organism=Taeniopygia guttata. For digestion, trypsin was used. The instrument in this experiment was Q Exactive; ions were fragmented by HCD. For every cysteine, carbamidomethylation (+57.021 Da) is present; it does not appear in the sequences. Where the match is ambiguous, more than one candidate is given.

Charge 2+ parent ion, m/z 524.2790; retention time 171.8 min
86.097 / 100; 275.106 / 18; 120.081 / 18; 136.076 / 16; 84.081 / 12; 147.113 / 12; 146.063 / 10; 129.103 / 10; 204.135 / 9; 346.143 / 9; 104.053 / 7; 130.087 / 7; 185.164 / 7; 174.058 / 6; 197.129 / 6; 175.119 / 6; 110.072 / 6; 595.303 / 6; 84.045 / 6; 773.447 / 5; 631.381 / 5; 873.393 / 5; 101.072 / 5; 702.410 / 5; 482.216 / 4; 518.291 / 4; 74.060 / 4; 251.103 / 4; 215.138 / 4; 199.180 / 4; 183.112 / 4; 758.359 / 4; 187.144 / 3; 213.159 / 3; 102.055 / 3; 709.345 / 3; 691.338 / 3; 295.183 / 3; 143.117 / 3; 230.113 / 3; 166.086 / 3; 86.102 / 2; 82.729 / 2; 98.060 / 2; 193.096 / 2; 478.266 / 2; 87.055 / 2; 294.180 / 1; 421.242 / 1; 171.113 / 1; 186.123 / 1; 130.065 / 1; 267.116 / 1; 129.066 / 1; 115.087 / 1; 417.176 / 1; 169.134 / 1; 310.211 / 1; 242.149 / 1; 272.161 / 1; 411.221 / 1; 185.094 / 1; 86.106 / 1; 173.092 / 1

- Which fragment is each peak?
  84.081 = imm K-NH3, 86.097 = imm L/I, 87.055 = imm N, 104.053 = imm M, 129.103 = y(1)-H2O, 130.087 = y(1)-NH3, 143.117 = int AV-CO, 147.113 = y(1), 171.113 = int AV, 272.161 = int ALS, 275.106 = b(2), 346.143 = b(3), 417.176 = b(4), 518.291 = y(5), 631.381 = y(6), 702.410 = y(7), 773.447 = y(8)

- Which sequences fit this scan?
  1. [Formyl]-VM[Oxidation]AALSNAVK: 0.90

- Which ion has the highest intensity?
  The peak at m/z 86.097 comes from imm L/I, that is, the immonium ion of leucine or isoleucine.

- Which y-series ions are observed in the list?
  y1, y5, y6, y7 and y8.

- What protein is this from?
  Hemoglobin alpha, subunit D (HBAD, A0A674HCY7), residues 62 to 71.

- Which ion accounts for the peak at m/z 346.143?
  The ion b(3) accounts for m/z 346.143: the first 3 residues (VMA), charge 1+.